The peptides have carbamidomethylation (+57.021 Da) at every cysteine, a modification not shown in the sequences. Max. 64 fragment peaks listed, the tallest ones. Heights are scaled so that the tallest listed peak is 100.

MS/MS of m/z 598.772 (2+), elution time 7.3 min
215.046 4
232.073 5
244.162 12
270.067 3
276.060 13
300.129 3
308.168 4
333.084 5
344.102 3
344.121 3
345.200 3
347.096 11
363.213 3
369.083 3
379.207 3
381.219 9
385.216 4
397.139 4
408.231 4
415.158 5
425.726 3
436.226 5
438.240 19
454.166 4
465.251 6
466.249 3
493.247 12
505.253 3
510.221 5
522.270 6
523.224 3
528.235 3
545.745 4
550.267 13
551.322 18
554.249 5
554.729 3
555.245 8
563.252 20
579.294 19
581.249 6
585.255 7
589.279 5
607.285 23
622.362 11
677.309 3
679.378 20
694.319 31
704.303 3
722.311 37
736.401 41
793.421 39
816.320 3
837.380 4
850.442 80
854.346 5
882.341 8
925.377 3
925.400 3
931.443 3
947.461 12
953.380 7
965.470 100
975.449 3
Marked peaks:
* 232.073 = b2
* 244.162 = y2
* 276.060 = int(CD)
* 308.168 = int(LGH)
* 333.084 = int(CDG)
* 347.096 = b3
* 379.207 = int(ALGH)
* 381.219 = y3
* 425.726 = y10^2
* 438.240 = y4
* 551.322 = y5
* 554.249 = y12-H2O^2
* 563.252 = y12^2
* 622.362 = y6
* 679.378 = y7
* 736.401 = y8
* 793.421 = y9
* 816.320 = b10
* 850.442 = y10
* 925.377 = a11
* 947.461 = y11-H2O
* 953.380 = b11
* 965.470 = y11
Sequence: ACDGGGGALGHPK
P(correct): 99%
Modifications: only the fixed ones | Elemental formula: C48H77N17O17S | Monoisotopic mass: 1195.5404 Da | Cleavages seen: 11 of 12 | Measured neutral mass: 1195.529 Da

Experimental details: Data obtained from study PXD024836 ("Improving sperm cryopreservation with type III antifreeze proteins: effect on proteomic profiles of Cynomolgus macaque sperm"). Experimental condition: organism: Macaca fascicularis; material: sperm. Proteins were digested with trypsin. The mass spectrometer was timsTOF Pro.